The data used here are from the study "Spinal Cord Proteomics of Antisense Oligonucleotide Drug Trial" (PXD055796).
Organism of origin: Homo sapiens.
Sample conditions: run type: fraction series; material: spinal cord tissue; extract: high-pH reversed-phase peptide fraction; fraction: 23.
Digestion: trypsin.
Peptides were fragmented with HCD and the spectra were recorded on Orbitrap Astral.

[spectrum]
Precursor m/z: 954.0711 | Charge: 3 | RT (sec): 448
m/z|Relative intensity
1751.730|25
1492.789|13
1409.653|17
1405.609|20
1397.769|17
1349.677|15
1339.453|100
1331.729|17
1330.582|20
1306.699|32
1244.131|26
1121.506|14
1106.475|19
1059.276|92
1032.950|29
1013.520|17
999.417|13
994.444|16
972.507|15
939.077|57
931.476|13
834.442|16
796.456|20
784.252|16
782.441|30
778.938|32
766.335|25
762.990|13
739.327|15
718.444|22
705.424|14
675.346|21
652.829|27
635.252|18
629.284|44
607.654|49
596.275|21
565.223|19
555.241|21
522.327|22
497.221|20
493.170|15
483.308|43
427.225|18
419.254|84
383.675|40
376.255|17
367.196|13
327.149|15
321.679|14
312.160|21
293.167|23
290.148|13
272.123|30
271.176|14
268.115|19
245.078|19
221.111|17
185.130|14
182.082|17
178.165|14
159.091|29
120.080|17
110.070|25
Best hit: (tmtpro)-NPC(cam)GEEDLEGWC(cam)DVEHGGD(-h2o)GWR
ID confidence: 0.35
Observed mass: 2859.191 Da
Peak assignments: 629.284 [y(6)]; 766.335 [y(7)]; 383.675 [y(7)^2]; 994.444 [y(9)]; 555.241 [y(10)^2]; 635.252 [y(11)^2]; 419.254 [b(1)]; 1106.475 [b(7)]; 1405.609 [b(10)]; 1751.730 [b(12)]; 497.221 [y(4)-18]; 1330.582 [b(9)-18]; 110.070 [imm H]; 159.091 [imm W]